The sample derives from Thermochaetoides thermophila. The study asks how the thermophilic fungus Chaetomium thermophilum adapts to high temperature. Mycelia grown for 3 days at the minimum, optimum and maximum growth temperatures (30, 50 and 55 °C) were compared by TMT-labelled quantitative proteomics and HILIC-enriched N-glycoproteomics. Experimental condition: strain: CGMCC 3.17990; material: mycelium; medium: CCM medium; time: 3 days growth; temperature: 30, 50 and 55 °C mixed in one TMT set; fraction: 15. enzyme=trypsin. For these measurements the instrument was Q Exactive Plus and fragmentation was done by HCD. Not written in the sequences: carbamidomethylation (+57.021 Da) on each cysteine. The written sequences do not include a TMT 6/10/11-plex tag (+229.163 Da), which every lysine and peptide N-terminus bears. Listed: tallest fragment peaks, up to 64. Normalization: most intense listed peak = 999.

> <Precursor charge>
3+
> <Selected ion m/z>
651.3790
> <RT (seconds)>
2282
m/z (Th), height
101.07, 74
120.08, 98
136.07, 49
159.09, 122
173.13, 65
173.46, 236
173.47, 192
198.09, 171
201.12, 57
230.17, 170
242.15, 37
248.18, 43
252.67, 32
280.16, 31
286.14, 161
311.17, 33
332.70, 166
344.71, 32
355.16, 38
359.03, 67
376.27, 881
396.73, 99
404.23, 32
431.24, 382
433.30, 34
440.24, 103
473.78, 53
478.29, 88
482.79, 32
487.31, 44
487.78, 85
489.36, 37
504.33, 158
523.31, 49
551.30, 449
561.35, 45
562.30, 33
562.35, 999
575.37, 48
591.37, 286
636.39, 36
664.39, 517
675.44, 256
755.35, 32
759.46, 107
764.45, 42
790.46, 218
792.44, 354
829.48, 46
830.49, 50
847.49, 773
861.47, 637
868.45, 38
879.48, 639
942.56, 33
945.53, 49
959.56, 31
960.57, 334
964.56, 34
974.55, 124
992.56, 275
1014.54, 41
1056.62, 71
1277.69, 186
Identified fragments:
ion	m/z
y1 +K	376.27
y2 +W	562.35
y3 +L	675.44
y4 +D	790.46
y5 +G	847.49
y6 +L	960.57
b2 +SS	404.23
b3 +F	551.30
b4 +L	664.39
b5 +Q	792.44
b6 +S	879.48
b7 +I	992.56
b10 +LGD	1277.69
y5-H2O	829.48
y6-H2O	942.56
y7-NH3	1056.62
b6-H2O	861.47
b7-H2O	974.55
a3	523.31
a4	636.39
a5	764.45
a7	964.56
internal SI-CO	173.13
internal SI	201.12
internal LQ	242.15
internal LGD	286.14
imm Q	101.07
imm F	120.08
imm W	159.09
tag ion	230.17
Top hit: SSFLQSILGDLWK
Posterior probability: 99%
Could also be: nothing close
PTMs: only the fixed ones
Elemental formula: C86[13C]8H148N18[15N]2O24
Monoisotopic mass: 1951.1184 Da
Matched intensity: 72%
Bonds covered: 11 of 12
Source protein: Putative resistance protein (CTHT_0025910, G0S691)
Precursor neutral mass: 1951.115 Da
Order not fixed by the main ion series: S1-S2
Further peaks fit a co-eluting peptide: TFLPAADCLLEMMILHLPSPVTAQK (5+, m/z 651.76): b2 478.29, y2 504.33, y3 575.37, b3 591.37, b5 759.46, y7 959.56